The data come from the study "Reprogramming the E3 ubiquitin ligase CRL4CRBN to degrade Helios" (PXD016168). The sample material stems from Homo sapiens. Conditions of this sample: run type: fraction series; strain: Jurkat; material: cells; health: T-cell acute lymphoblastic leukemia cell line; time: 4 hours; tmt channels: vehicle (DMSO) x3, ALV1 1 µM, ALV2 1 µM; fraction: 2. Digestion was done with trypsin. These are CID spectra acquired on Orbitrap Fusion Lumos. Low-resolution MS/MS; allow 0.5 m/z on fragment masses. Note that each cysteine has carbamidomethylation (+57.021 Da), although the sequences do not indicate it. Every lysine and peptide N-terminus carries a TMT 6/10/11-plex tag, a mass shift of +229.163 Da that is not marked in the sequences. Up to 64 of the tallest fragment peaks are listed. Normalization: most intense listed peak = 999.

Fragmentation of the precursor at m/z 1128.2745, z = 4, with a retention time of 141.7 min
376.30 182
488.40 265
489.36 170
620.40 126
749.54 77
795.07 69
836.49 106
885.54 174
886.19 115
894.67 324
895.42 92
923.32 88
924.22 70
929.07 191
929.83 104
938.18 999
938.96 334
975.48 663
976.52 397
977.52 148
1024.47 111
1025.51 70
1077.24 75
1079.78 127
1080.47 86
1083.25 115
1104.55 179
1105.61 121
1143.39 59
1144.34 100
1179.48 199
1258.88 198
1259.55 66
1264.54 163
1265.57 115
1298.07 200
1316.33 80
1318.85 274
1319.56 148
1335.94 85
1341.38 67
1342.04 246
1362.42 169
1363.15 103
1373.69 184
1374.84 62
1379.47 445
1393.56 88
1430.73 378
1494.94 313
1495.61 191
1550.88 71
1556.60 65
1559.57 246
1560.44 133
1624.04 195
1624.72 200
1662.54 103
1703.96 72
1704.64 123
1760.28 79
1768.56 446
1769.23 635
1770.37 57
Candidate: QDTYVSTPSEIHSLSPGEQTEDDLEEECEPEEMLK (99%)
Mods: only the fixed ones
Precursor error: +1.6 ppm
Share of listed intensity explained: 56%
Bond coverage: 17 of 34
Protein: WD repeat-containing protein 62 (WDR62, O43379)
Protein positions: 779-813
Residues whose order the peaks leave open: Q1-V5, P8-L14, P16-E18, T20-D22, L24-E25, P30-E31, M33-L34
What each peak is: y1 +K 376.30, y3 +ML 620.40, y4 +E 749.54, y6 +PE 975.48, y6^2 488.40, y7 +E 1104.55, y8 +C 1264.54, y9 +E 1393.56, y20^2 1318.85, y21^2 +S 1362.42, b5 836.49, b6 +S 923.32, b7 +T 1024.47, b14^2 894.67, b15^2 +S 938.18, b18^2 +PGE 1079.78, b19^2 +Q 1143.39, b22^2 +TED 1316.33, b23^2 +D 1373.69, b25^2 +LE 1494.94, b26^2 +E 1559.57, b27^2 +E 1624.04, b28^2 +C 1703.96, b29^2 +E 1768.56, b10-H2O 1319.56, a6 895.42, b21^2 or y31^3 1258.88, y6+i 976.52, b7+i 1025.51, y7+i 1105.61, y8+i 1265.57